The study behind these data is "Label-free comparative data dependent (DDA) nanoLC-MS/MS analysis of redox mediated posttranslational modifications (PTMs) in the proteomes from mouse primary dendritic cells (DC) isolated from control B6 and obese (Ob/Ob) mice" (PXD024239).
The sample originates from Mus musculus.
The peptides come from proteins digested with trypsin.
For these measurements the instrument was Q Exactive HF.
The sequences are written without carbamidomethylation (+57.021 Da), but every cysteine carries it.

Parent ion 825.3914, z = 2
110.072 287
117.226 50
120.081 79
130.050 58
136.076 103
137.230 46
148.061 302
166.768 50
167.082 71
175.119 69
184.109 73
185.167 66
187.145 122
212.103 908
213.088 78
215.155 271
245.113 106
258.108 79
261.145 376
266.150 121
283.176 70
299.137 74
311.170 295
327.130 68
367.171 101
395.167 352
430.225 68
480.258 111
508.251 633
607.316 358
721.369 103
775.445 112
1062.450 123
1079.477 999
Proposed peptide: DAAHLVNQDDPNVLE 0.99
Modified residues: none; Chemical formula: C69H108N20O27; Calculated mass: 1648.7693 Da; Intensity explained: 78%; Bond coverage: 8 of 14; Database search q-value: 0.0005; Protein match: Alanine--tRNA ligase, cytoplasmic (Aars1, Q8BGQ7); Organism: Mus musculus; Precursor neutral mass: 1648.768 Da; Termini: one end was not made by the enzyme
Fragment ions: y1 = 148.06, y2 = 261.15, b3 = 258.11, b4 = 395.17, b5 = 508.25, b6 = 607.32, b7 = 721.37, b10 = 1079.48, y1-H2O = 130.05, b10-NH3 = 1062.45, a4 = 367.17, a5 = 480.26, int PN-CO = 184.11, int PN = 212.10, int DP = 213.09, int PNV = 311.17, int DPN = 327.13, immonium H = 110.07